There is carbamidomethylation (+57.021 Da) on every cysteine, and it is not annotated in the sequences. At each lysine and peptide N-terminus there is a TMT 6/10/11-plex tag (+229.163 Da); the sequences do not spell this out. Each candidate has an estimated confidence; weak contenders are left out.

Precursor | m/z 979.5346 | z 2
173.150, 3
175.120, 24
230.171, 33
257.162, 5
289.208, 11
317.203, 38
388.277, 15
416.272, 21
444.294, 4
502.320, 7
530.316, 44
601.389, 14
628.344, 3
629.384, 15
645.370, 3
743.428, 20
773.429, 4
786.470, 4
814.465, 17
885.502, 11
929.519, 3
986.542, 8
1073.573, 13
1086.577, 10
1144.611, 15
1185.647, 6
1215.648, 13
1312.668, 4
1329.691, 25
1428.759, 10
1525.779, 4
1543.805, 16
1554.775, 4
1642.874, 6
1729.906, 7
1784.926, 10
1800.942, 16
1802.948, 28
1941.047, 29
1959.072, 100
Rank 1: SVNVNAASGGVQNSGIVR [99%]
Precursor mass error: +0.1 ppm
Share of listed intensity explained: 66%
Species: Homo sapiens
Measured neutral mass: 1957.055 Da
Order not shown by the fragments: N13-S14, G15-V17
Annotated peaks:
  175.120 y_1
  230.171 whole tag
  257.162 y_2-NH3
  289.208 a_1
  317.203 b_1
  388.277 a_2
  416.272 b_2
  444.294 y_4
  502.320 a_3
  530.316 b_3
  601.389 a_4
  628.344 y_6-NH3
  629.384 b_4
  645.370 y_6
  743.428 b_5
  773.429 y_7
  786.470 a_6
  814.465 b_6
  885.502 b_7
  929.519 y_9
  986.542 y_10
  1073.573 y_11
  1086.577 b_10
  1144.611 y_12
  1185.647 b_11
  1215.648 y_13
  1312.668 y_14-NH3
  1329.691 y_14
  1428.759 y_15
  1525.779 y_16-NH3
  1554.775 b_15-NH3

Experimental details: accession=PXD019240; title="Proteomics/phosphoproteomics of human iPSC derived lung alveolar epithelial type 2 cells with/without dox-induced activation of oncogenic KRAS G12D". Species sampled: Homo sapiens. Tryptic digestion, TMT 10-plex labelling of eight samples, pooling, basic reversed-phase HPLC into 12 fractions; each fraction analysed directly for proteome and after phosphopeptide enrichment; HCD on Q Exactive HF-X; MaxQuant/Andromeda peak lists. Sample conditions: strain: iPSC line with NKX2-1 GFP and SFTPC tdTomato reporters; material: iPSC-derived alveolar epithelial type 2 cells; genotype: doxycycline-inducible KRAS G12D in AAVS1; extract: whole proteome; tmt mix: doxycycline vs vehicle. The protease here was trypsin. These spectra were measured on Q Exactive HF-X. Fragment peaks have been charge-reduced to 1+ wherever their charge could be determined.